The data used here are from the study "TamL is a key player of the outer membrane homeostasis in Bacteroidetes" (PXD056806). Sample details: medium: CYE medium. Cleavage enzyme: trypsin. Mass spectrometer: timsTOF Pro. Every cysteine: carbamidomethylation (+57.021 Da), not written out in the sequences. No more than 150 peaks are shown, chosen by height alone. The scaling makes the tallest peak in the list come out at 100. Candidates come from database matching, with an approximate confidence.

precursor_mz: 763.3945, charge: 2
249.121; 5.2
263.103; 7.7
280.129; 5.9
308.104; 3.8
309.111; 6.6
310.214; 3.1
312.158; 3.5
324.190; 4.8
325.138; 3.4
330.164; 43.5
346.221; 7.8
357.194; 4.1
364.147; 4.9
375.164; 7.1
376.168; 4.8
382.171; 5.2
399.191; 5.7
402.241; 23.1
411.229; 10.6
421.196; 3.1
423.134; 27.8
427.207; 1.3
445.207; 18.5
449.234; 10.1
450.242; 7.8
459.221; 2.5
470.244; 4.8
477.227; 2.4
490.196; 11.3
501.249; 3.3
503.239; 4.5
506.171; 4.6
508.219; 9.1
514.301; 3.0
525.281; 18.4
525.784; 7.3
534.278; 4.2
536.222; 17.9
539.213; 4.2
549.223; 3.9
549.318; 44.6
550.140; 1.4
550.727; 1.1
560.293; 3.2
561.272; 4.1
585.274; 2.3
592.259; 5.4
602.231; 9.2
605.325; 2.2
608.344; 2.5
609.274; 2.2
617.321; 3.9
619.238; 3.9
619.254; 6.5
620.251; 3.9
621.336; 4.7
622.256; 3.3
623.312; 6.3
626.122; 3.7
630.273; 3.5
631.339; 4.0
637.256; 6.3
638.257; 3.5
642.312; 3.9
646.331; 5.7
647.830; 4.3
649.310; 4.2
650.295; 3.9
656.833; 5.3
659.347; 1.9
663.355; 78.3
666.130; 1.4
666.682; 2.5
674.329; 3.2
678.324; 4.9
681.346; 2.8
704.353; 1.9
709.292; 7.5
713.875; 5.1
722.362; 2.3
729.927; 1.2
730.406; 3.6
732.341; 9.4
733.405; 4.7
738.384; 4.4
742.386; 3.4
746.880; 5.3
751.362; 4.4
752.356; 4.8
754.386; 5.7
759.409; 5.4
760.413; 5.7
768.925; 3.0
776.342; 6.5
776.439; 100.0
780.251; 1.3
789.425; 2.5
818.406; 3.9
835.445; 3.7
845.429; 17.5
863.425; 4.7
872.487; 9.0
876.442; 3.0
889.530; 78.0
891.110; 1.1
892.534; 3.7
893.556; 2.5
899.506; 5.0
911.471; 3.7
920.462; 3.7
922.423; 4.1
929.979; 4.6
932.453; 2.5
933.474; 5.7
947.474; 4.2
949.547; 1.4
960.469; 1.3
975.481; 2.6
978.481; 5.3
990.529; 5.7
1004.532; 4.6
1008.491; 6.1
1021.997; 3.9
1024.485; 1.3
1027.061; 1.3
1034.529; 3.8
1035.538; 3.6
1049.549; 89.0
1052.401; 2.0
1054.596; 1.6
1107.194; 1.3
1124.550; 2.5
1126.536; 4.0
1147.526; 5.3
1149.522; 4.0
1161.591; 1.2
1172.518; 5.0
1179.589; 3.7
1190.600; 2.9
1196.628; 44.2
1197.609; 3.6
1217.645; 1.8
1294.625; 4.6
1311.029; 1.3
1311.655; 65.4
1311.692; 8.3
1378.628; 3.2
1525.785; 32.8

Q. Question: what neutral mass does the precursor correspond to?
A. With 1.00728 as the proton mass, (m/z − 1.00728) × 2 = 1524.774 Da.

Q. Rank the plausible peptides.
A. TIDFCLLNFGGIR - 0.99

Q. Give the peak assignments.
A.
mz,ion
776.44,y7
1049.55,y9
663.36,y6
889.53,y8
1311.66,y11
549.32,y5
1196.63,y10
330.16,b3
1525.79,p
423.13,DFC internal
402.24,y4
525.28,y9^2
845.43,b7-H2O
732.34,b6-H2O
872.49,y8-NH3
263.10,DF internal
525.78,y9^2 isotope
619.25,b5-H2O
637.26,b5
754.39,p-H2O^2
646.33,y6-NH3
759.41,y7-NH3
863.43,b7
1294.63,y11-NH3
308.10,FC internal
1179.59,y10-NH3
312.16,b3-H2O
638.26,b5 isotope
501.25,CLLN internal
459.22,b4-H2O
1124.55,b9
477.23,b4
704.35,y12-NH3^2

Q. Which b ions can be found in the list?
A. b3, b4, b5, b7 and b9.

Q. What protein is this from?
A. 5'-nucleotidase, C-terminal domain (SAMN05444388_104104, A0A1M5MA65), residues 113 to 125.

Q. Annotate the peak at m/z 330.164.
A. m/z 330.164 is labelled b3, which refers to the first 3 residues (TID), charge 1+.